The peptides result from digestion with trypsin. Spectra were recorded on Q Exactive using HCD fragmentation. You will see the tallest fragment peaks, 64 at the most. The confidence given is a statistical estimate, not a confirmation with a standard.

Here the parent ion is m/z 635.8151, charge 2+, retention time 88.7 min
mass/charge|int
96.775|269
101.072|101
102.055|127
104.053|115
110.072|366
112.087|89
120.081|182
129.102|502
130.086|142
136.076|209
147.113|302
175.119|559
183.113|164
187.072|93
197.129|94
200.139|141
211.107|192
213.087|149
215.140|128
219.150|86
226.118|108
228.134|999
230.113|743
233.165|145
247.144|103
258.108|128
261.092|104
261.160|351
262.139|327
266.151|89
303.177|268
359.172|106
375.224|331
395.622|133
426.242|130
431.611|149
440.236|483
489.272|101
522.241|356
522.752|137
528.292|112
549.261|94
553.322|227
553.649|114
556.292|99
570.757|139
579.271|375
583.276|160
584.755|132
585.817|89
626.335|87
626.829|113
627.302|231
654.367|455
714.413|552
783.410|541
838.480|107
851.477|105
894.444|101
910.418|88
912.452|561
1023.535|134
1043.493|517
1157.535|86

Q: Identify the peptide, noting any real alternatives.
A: LNMEETLHQR (confident)

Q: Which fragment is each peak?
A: 175.119 is y1, 303.177 is y2, 440.236 is y3, 553.322 is y4, 654.367 is y5, 783.410 is y6, 912.452 is y7, 1043.493 is y8, 1157.535 is y9, 579.271 is y9++, 228.134 is b2, 359.172 is b3, 894.444 is y7-H2O, 570.757 is y9-NH3++, 211.107 is b2-NH3, 200.139 is a2, 627.302 is precursor-NH3++, 197.129 is int. TL-H2O, 215.140 is int. TL, 261.092 is int. ME, 101.072 is imm(Q), 102.055 is imm(E), 104.053 is imm(M), 110.072 is imm(H), 112.087 is imm(R-NH3)

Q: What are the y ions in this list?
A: y1, y2, y3, y4, y5, y6, y7, y8 and y9.

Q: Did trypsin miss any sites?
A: No site was missed.

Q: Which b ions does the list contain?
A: b2 and b3.

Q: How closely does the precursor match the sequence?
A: Calc. m/z 635.8141, error +1.6 ppm.